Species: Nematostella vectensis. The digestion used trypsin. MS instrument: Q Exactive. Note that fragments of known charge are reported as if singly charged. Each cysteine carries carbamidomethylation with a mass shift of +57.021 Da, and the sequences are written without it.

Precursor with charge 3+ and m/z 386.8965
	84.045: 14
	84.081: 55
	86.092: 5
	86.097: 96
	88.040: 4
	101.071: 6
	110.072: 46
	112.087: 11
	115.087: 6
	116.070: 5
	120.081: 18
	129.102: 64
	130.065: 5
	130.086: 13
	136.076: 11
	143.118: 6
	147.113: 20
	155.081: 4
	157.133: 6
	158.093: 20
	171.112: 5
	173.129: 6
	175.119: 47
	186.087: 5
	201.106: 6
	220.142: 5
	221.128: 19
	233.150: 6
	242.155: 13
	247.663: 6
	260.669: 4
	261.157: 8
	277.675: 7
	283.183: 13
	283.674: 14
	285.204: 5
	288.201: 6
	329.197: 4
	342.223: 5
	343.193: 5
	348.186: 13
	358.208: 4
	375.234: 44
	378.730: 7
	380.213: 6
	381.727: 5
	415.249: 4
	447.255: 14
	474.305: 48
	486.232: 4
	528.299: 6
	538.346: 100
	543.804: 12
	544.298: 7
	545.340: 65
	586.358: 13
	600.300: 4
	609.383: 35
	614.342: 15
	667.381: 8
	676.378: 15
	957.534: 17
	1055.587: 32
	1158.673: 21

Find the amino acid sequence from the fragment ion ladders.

The precursor has m/z 386.8965 and charge 3+, which gives a neutral mass of 1157.668 Da.

y series read C-terminus first; origin at water plus a proton (19.018):
y1 175.119: +156.101 = R
y2 288.201: +113.082 = L/I
y3 375.234: +87.033 = S
y4 474.305: +99.071 = V
y5 545.340: +71.035 = A
y6 676.378: +131.038 = M
What remains between the final y ion and the whole peptide (MH+)? 482.30 = residues left unassigned

b ladder, starting at 1.007 for a proton, read from the N-terminus:
b2 285.204: +284.197 = possibly K + R (order not shown)
b? 614.342: +329.138 = residues left unassigned

Given the precursor mass, the b ion at 285.204 and the y ion at 676.378 break bonds that are 198.10 apart: possibly P + T (order not shown)

Together the steps give {284.197}{198.10}MAVSLR, with each open stretch written as its mass. L is written for L/I.

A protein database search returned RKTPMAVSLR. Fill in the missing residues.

RK accounts for the 284.197 gap (calc. 284.196).
TP accounts for the 198.10 gap (calc. 198.100).
Total: 1157.670 Da calculated, 1157.668 Da from the precursor.

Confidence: 98%
Identified fragments:
immonium K-NH3: 84.081
immonium L/I: 86.097
immonium R-NH3: 112.087
y(1)-NH3: 158.093
y(1): 175.119
b(4)-H2O++: 233.150
b(4)++: 242.155
b(2): 285.204
y(2): 288.201
b(6)++: 343.193
y(3)-NH3: 358.208
y(3): 375.234
y(4): 474.305
y(5): 545.340
b(5): 614.342
b(6)-H2O: 667.381
y(6): 676.378
p: 1158.673